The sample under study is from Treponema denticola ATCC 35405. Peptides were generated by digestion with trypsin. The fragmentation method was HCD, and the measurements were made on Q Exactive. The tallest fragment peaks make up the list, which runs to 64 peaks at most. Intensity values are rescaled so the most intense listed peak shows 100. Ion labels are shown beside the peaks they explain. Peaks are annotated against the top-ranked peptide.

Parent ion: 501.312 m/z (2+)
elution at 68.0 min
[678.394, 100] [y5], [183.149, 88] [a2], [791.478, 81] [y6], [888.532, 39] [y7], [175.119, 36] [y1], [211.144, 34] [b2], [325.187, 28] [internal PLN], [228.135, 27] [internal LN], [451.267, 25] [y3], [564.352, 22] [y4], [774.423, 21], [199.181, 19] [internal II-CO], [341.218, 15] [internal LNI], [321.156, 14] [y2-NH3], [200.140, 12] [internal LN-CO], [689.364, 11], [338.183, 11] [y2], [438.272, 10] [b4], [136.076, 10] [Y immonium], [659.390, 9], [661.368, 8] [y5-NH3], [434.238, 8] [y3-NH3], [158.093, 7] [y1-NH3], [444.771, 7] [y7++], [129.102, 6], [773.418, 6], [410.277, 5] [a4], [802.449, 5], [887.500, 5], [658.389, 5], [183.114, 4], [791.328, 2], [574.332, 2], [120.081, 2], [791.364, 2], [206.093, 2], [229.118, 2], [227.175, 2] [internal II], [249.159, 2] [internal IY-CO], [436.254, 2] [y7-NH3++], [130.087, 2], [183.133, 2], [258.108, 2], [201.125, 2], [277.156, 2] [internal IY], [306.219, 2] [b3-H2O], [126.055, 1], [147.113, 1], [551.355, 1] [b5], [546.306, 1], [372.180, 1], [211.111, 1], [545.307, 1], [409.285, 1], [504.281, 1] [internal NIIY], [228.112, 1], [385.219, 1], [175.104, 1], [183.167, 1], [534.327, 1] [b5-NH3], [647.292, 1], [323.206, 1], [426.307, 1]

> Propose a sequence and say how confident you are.
1. IPLNIIYR, probability 99%

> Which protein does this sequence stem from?
Uncharacterized protein (TDE_1489, Q73ML9), residues 204 to 211.

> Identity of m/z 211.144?
m/z 211.144, ion b2, the first 2 residues (IP), charge 1+.